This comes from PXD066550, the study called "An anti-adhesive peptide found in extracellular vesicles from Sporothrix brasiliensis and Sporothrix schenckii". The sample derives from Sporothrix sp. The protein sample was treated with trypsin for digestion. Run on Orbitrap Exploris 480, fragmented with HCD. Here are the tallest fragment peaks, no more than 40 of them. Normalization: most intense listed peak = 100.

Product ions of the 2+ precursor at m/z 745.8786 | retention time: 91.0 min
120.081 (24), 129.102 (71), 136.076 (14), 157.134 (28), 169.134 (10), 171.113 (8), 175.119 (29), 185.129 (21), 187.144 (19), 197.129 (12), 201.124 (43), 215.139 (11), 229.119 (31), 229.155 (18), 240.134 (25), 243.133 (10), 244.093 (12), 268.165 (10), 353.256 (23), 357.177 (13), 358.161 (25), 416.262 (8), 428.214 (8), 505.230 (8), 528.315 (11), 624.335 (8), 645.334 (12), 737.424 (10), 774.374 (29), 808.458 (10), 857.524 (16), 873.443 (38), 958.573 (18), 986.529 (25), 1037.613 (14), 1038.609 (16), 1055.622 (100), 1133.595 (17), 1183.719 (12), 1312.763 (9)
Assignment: DLEFLVENDLQR, probability 99%
PTMs: none
Molecular formula: C65H103N17O23
Explained intensity: 37%
Bond coverage: 8 of 11
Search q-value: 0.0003
Protein: Coatomer subunit alpha (SEUCBS140593_002617, A0ABP0B881)
Marked peaks: 120.081 = imm. F, 175.119 = y(1), 201.124 = a(2), 229.119 = b(2), 357.177 = internal-DLQ, 358.161 = b(3), 416.262 = y(3), 505.230 = b(4), 645.334 = y(5), 774.374 = y(6), 873.443 = y(7), 986.529 = y(8), 1133.595 = y(9)